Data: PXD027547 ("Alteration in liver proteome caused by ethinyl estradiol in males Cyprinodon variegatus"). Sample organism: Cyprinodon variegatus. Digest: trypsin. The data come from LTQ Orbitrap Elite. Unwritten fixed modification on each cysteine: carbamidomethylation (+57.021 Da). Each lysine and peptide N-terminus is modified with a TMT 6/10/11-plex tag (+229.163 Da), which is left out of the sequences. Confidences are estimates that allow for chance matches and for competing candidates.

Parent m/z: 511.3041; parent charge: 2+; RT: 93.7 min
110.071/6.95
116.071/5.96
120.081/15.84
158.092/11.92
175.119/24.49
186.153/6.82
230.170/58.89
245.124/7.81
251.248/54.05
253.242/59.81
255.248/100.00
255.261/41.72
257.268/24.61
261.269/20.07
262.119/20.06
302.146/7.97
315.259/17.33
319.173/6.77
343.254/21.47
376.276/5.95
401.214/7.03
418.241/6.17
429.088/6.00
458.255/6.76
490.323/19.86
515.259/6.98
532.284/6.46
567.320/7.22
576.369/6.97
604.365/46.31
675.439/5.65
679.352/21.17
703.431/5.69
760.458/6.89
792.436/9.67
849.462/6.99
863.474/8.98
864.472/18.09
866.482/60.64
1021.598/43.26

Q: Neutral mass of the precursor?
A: 1020.594 Da, obtained as 2 × (m/z − 1.00728).

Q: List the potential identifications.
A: IFNVGSR (prob. 99%)

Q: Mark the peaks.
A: {"y1": 175.119, "y3": 319.173, "y4": 418.241, "y5": 532.284, "y6": 679.352, "b1": 343.254, "b2": 490.323, "b3": 604.365, "b4": 703.431, "b5": 760.458, "y1-NH3": 158.092, "y2-NH3": 245.124, "y3-NH3": 302.146, "y4-NH3": 401.214, "y5-NH3": 515.259, "a1": 315.259, "a3": 576.369, "a4": 675.439, "prec": 1021.598, "imm. F": 120.081, "tag ion": 230.170}

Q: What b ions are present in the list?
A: b1, b2, b3, b4 and b5.

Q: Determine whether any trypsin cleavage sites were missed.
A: Zero missed sites.